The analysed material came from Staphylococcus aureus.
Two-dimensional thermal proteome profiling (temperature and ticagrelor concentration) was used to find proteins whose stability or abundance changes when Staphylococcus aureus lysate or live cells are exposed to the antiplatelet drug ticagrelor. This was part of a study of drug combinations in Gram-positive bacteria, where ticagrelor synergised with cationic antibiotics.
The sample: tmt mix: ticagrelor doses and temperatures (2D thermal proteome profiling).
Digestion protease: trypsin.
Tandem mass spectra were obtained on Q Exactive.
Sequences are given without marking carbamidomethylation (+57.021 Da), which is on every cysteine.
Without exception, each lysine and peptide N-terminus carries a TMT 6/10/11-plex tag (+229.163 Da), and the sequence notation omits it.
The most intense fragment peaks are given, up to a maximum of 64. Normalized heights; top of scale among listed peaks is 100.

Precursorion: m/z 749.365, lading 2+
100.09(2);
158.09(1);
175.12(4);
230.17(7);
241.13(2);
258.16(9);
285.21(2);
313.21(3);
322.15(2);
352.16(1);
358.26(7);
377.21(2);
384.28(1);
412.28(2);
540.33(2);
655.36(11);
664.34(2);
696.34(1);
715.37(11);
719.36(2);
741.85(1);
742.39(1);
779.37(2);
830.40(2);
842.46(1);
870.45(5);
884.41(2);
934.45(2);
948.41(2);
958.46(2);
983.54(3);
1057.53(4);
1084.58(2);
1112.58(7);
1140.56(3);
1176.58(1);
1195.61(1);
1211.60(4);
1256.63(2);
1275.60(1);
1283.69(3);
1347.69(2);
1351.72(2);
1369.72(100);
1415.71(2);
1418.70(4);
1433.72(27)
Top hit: M[+15.9949]VQDSQLEM[+15.9949]R (90%)
Monoisotopic mass: 1496.7166 Da
Explained intensity: 31%
Organism: Staphylococcus aureus
Neutral mass: 1496.715 Da
Peak assignments:
y1-17 158.09
y1 175.12
whole tag 230.17
y2-64 258.16
y2 322.15
b1 377.21
b2-64 412.28
b3-64 540.33
b4-64 655.36
y6-64 715.37
b4 719.36
b5-64 742.39
y6 779.37
y7-64 830.40
b6-64 870.45
b6 934.45
y8-64 958.46
b7-64 983.54
y9-64 1057.53
b8-64 1112.58
b8 1176.58